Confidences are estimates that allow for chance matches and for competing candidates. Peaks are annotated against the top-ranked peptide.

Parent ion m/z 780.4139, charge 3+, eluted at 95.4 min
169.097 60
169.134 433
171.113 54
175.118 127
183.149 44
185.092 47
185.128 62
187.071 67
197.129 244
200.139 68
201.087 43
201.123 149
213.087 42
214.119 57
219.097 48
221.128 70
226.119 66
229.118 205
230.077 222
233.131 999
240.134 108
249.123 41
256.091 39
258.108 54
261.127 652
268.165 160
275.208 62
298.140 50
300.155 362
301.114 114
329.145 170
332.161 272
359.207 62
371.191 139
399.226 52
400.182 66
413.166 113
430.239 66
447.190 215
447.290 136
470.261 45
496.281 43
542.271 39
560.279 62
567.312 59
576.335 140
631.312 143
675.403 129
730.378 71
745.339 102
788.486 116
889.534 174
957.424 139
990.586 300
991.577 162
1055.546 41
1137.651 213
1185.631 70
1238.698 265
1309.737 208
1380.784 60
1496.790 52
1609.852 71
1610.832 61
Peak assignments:
275.208  y2
447.290  y4
576.335  y5
675.403  y6
788.486  y7
889.534  y8
990.586  y9
1137.651  y10
1238.698  y11
1309.737  y12
1380.784  y13
1609.852  y15
261.127  b2
332.161  b3
447.190  b4
560.279  b5
631.312  b6
730.378  b7
197.129  b2-CH4SO
268.165  b3-CH4SO
542.271  b5-H2O
567.312  b6-CH4SO
233.131  a2
171.113  AV internal
185.128  LA internal
187.071  AD internal
200.139  AK internal
201.123  DL-CO internal
214.119  VN internal
221.128  TF-CO internal
229.118  DL internal
230.077  ND internal
249.123  TF internal
258.108  DAA internal
300.155  LAD internal
301.114  NDA internal
329.145  VND internal
371.191  ADLA internal
399.226  DLAV internal
400.182  AVND internal
What it could be:
1. M[Oxidation]LADLAVNDAATFTTLVETAKK	very high, 99%
Precursor error: +4.6 ppm
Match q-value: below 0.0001
Source protein: Large ribosomal subunit protein bL20 (rplT, A0A4Y4B6B8)
Protein positions: 94-115
Measured neutral mass: 2338.220 Da
Order not fixed by the main ion series: M1-L2, N8-D9, T19-A20

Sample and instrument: Species: Microbacterium sp. Sample conditions: strain: HG3. Proteins were subjected to digestion with trypsin. These spectra were measured on Q Exactive HF.